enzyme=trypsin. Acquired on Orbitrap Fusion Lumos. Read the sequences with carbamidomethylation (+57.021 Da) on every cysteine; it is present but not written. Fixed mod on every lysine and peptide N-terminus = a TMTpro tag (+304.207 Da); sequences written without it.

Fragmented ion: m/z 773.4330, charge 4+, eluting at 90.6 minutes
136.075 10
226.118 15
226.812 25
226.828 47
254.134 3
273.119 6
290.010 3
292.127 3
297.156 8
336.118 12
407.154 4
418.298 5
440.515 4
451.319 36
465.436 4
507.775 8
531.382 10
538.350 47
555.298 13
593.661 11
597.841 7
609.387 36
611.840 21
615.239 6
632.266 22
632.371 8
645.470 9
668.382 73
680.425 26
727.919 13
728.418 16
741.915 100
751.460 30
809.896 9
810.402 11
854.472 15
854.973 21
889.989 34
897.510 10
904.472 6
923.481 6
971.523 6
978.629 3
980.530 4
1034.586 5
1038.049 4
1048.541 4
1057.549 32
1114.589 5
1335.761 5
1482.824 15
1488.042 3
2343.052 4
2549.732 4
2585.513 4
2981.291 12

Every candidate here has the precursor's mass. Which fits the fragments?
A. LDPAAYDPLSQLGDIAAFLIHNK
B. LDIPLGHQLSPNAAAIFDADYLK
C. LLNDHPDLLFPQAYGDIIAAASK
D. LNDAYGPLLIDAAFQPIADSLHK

Answer: C
Looking at matched b and y ions, we get 2 for A, 2 for B, 18 for C and 2 for D.

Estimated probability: 99%
Fragment ions: 136.075 = immonium Y | 226.118 = internal PQ | 292.127 = internal AYG | 297.156 = internal PQA | 336.118 = internal YGD | 407.154 = internal AYGD | 418.298 = b1 | 451.319 = y1 | 531.382 = b2 | 538.350 = y2 | 555.298 = b7^2 | 609.387 = y3 | 611.840 = b8^2 | 632.266 = internal PQAYGD | 668.382 = b9^2 | 680.425 = y4 | 741.915 = b10^2 | 751.460 = y5 | 854.472 = b12^2 | 854.973 = b12^2 13C | 889.989 = b13^2 | 897.510 = b5 | 971.523 = b14^2 | 1048.541 = b16-H2O^2 | 1057.549 = b16^2 | 1335.761 = b9 | 1482.824 = b10